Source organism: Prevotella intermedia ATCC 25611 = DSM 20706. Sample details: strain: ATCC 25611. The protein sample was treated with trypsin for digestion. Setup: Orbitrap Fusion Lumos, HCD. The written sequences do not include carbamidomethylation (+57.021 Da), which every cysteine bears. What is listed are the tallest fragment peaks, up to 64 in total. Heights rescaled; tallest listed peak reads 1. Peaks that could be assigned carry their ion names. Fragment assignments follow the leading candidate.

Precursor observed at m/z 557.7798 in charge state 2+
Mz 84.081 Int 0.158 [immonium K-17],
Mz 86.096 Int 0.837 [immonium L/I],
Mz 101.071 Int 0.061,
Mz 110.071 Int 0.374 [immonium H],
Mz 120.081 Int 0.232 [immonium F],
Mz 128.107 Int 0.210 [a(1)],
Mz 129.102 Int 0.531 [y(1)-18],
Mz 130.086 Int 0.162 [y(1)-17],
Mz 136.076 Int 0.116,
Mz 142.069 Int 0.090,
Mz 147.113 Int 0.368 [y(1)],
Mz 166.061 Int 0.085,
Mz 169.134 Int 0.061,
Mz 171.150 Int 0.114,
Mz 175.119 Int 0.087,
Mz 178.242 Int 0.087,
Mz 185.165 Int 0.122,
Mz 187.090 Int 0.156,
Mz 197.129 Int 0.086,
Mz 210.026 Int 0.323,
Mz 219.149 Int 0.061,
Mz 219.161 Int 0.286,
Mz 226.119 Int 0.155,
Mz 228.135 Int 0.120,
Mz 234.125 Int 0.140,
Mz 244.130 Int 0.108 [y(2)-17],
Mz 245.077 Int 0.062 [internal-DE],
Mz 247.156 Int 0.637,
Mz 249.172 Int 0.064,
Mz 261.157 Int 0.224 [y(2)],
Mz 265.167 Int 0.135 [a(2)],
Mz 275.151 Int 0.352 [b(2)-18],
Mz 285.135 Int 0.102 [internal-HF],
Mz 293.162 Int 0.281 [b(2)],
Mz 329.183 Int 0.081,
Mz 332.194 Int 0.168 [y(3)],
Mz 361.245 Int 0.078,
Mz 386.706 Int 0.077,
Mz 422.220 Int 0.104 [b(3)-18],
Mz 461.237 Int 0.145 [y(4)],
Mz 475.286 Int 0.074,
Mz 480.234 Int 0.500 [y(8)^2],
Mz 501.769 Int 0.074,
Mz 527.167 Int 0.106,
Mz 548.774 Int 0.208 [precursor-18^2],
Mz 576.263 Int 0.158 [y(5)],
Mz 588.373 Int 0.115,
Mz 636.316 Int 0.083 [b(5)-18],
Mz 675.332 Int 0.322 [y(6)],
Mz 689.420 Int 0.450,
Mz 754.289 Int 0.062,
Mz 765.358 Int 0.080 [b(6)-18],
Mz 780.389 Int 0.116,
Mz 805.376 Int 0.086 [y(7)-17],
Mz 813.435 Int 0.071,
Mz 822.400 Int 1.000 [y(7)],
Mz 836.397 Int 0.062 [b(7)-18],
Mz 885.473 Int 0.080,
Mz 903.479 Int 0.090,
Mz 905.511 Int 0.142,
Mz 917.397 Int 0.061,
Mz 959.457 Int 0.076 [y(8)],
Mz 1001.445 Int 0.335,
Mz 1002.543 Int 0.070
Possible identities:
1. [Acetyl]-LHFVDEANK - 90%
Theoretical neutral mass: 1113.5455 Da
Precursor mass error: -0.4 ppm
Explained intensity: 59%
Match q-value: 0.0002
Neutral mass: 1113.545 Da
Order taken from the database: none